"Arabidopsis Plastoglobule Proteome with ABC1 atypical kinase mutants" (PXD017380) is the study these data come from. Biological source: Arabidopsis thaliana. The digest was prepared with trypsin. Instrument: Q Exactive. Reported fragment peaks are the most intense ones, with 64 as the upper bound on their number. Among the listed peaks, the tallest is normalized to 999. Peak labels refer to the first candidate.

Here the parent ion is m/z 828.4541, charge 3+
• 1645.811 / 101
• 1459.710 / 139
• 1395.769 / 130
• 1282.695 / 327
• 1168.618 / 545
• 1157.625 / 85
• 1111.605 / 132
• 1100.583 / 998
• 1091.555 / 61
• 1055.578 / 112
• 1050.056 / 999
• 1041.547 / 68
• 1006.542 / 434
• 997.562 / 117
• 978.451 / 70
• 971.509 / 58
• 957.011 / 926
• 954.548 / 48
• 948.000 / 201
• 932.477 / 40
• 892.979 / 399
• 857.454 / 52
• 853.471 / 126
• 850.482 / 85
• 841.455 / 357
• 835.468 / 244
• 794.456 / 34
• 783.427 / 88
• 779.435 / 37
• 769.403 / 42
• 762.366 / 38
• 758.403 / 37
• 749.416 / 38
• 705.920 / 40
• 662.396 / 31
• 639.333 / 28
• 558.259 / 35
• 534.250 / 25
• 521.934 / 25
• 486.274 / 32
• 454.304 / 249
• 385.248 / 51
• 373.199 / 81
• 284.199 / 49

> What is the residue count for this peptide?
Number of residues: 24.

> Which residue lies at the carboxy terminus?
K (lysine).

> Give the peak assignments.
454.304 -> y4; 783.427 -> y7 +SNQ; 997.562 -> y9 +TI; 662.396 -> y12^2 +VAR; 705.920 -> y13^2 +S; 749.416 -> y14^2 +S; 835.468 -> y16^2 +TA; 892.979 -> y17^2 +D; 957.011 -> y18^2 +Q; 1006.542 -> y19^2 +V; 1050.056 -> y20^2 +S; 1100.583 -> y21^2 +T; 284.199 -> b3 +GLL; 385.248 -> b4 +T; 948.000 -> y18-18^2; 1041.547 -> y20-17^2; 1091.555 -> y21-18^2

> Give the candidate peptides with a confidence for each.
GLLTSVQDTASSVARTISNQPPLK
Assignment confidence: 99%
Alternatives: -

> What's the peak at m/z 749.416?
m/z 749.416 is due to y14^2, that is, the last 14 residues (SSVARTISNQPPLK), charge 2+.

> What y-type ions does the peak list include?
y4, y7, y9, y12, y13, y14, y16, y17, y18, y19, y20 and y21.